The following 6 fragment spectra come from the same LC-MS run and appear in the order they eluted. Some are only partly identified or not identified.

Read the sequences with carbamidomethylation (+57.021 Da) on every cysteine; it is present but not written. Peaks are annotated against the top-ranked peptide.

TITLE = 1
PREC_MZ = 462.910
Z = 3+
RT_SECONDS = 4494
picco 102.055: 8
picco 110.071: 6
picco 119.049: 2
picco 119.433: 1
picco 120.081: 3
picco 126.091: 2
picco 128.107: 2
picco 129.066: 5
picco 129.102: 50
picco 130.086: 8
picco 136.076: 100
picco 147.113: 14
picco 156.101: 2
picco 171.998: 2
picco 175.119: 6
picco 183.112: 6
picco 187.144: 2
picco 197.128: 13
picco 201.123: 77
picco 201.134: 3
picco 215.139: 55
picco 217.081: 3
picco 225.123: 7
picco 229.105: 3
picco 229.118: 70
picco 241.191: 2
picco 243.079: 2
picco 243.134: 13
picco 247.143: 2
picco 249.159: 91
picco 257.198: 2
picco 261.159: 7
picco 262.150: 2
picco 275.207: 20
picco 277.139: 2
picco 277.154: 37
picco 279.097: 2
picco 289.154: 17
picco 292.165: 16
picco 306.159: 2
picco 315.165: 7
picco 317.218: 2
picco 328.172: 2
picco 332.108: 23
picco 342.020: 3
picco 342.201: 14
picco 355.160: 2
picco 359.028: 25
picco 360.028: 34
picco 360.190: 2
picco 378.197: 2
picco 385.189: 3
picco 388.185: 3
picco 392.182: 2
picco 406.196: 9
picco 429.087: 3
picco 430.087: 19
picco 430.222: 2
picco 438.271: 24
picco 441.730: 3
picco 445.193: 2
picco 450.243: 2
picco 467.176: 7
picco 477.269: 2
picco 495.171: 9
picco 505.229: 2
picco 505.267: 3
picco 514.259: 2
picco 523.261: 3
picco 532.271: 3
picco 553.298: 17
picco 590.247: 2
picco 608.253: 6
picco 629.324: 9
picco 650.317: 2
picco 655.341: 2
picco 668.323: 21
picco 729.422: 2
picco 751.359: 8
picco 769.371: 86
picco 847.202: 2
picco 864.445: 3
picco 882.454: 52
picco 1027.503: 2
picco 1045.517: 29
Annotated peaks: -
Plausible peptides: no confident match

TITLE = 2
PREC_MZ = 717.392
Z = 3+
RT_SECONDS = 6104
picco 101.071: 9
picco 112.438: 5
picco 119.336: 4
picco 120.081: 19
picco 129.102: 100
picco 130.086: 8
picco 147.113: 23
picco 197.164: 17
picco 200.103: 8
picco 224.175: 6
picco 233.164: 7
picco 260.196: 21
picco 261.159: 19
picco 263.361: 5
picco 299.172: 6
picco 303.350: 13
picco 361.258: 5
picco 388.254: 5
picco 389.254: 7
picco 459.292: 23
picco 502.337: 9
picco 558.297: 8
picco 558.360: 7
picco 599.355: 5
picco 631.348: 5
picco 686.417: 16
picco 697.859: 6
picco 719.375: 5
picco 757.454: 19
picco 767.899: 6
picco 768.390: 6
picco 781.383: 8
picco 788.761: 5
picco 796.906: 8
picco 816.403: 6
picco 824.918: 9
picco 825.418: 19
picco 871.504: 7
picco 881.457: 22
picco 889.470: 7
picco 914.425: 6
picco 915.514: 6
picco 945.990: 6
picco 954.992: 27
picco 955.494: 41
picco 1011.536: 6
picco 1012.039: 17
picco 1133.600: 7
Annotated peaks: -
Plausible peptides: no confident match

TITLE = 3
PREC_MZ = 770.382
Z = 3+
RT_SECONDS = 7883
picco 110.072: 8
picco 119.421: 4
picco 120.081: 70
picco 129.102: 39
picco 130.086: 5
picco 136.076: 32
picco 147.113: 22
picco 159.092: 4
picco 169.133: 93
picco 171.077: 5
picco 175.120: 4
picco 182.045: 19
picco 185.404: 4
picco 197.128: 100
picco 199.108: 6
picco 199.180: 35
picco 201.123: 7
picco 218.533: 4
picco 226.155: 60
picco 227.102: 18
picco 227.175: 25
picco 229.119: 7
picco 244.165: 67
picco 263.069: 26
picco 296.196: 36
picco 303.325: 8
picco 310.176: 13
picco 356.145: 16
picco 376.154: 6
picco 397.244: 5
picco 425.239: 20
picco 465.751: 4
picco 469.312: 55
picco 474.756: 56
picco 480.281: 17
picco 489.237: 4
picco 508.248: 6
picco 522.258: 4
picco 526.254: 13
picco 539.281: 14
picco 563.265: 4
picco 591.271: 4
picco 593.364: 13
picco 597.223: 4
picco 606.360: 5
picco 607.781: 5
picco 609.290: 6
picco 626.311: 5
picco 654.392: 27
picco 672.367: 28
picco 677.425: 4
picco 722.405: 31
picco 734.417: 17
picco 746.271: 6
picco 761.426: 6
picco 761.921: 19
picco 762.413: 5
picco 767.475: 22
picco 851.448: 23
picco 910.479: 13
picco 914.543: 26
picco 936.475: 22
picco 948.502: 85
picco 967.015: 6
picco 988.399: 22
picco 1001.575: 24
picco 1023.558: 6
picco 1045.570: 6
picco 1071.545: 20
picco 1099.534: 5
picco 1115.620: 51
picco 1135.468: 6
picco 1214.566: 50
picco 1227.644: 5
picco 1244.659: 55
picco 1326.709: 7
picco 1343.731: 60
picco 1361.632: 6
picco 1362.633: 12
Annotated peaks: y1 +K = 147.113 | y2 +Y = 310.176 | y4 +GL = 480.281 | y5 +L = 593.364 | y6 +E = 722.405 | y7 +E = 851.448 | y8 +P = 948.502 | y8 2+ = 474.756 | b5 = 606.360 | b6 +Q = 734.417 | b8 +SD = 936.475 | b9 +Y = 1099.534 | b10 +D = 1214.566 | b10 2+ = 607.781 | b11 +F = 1361.632 | y1-H2O = 129.102 | y1-NH3 = 130.086 | y8-H2O 2+ = 465.751 | y9-H2O 2+ = 539.281 | a9 = 1071.545 | internal PEE = 356.145 | H immonium = 110.072 | F immonium = 120.081 | Y immonium = 136.076
Plausible peptides:
- VLIE(+14.02)HQSDYDFPEELGLYK (doubtful)

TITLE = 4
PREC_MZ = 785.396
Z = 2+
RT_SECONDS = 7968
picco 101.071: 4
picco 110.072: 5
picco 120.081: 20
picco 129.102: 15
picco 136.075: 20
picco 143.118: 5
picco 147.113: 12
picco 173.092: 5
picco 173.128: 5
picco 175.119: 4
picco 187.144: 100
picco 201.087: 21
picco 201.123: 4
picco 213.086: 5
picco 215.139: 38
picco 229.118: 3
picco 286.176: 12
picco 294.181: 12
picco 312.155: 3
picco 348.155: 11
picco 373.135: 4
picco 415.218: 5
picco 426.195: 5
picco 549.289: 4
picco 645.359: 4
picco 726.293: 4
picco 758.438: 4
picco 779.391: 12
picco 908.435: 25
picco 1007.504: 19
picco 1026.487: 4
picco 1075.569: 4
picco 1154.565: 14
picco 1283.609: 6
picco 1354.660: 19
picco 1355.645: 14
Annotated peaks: y1 +K = 147.113 | y2 +F = 294.181 | y6 = 779.391 | y7 +E = 908.435 | y8 +V = 1007.504 | y9 +F = 1154.565 | y10 +E = 1283.609 | y11 +A = 1354.660 | b2 +TI = 215.139 | b3 +A = 286.176 | b4 +E = 415.218 | y1-H2O = 129.102 | a2 = 187.144 | internal AE-CO = 173.092 | internal AE = 201.087 | internal VE-CO = 201.123 | internal VE = 229.118 | internal AEF = 348.155 | internal ENE = 373.135 | F immonium = 120.081
Plausible peptides:
- TIAEFVENEEIFK at M+1 (confident)
Cleavages seen: 8 of 12

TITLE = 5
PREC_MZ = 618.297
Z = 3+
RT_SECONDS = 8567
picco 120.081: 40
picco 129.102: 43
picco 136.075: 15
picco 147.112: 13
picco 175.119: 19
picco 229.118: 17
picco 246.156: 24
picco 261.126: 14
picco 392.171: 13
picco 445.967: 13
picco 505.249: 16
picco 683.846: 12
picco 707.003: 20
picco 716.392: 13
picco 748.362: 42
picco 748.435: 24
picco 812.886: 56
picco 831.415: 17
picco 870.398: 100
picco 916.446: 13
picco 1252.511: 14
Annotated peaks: y1 +R = 175.119 | y2 +A = 246.156 | y6 = 716.392 | y7 +D = 831.415 | y12 2+ = 683.846 | y13 2+ +E = 748.362 | y14 2+ +E = 812.886 | y15 2+ +D = 870.398 | b2 +ID = 229.118 | b11 = 1252.511
Plausible peptides:
- IDEETGEILDDLIEAR plus a sodium ion in place of a proton (+21.982 Da), site not determined (fairly confident)

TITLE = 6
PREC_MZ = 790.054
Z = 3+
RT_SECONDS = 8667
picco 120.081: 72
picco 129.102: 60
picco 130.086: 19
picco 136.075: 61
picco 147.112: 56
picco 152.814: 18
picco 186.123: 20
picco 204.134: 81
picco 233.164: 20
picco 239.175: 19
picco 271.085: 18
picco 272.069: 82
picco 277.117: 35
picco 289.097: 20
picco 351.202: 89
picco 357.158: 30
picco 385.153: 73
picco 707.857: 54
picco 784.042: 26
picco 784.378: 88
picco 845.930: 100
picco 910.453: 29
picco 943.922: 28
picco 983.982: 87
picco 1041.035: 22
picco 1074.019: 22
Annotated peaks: y1 +K = 147.112 | y2 +G = 204.134 | y3 +F = 351.202 | y12 2+ = 707.857 | y14 2+ +YI = 845.930 | y15 2+ +E = 910.453 | y16 2+ +F = 983.982 | b2 +QC = 289.097 | y1-H2O = 129.102 | y1-NH3 = 130.086 | y2-H2O = 186.123 | b2-H2O = 271.085 | b2-NH3 = 272.069 | b3-NH3 = 385.153 | parent-H2O 3+ = 784.042 | parent-NH3 3+ = 784.378 | internal FE = 277.117 | F immonium = 120.081 | Y immonium = 136.075
Plausible peptides:
- QCIFEYIYFARPD(+14.02)SNVFGK (doubtful)
- QCIFEYIYFAR(+14.02)PDSNVFGK (doubtful)

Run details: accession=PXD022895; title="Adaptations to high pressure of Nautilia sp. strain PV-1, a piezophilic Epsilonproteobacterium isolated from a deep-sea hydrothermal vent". Source organism: Nautilia sp. PV-1. Sample conditions: strain: PV-1; material: cells; genome: NZ_CP026530. For digestion, trypsin was used. Run on Q Exactive HF.